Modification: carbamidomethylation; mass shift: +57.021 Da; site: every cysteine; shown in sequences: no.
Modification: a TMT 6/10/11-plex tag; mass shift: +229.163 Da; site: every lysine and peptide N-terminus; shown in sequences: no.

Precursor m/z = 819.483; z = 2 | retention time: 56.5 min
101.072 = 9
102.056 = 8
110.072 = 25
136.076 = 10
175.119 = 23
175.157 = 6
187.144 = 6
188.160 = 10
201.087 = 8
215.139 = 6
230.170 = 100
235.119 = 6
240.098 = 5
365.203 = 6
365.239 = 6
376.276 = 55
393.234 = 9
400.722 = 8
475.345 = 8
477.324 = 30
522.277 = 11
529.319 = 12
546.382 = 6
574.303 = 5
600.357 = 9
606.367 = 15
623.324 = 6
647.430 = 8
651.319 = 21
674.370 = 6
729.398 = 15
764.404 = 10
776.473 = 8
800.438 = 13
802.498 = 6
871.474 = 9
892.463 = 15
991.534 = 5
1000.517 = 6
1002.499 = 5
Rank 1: YEELQVTAVK
Probability: 0.99
Modifications: only the fixed ones | Chemical formula: C69[13C]8H126N14[15N]2O22 | Theoretical neutral mass: 1636.9442 Da | Share of listed intensity explained: 53% | Bond coverage: 9 of 9 | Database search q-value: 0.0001 | Residues whose order the peaks leave open: none
Annotation:
cleaved tag	230.170
y1	376.276
b3	651.319
b5	892.463
b2	522.277
b4	764.404
immonium Y	136.076
b1	393.234
immonium Q	101.072
y4	647.430
y2	475.345
immonium E	102.056
a3	623.324
a1	365.239
y3	546.382
b6	991.534

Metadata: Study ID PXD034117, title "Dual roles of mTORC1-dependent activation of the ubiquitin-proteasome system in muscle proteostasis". Origin (species): Mus musculus. Conditions of this sample: material: skeletal muscle. Proteolytic enzyme: trypsin. Spectrometer: Q Exactive HF.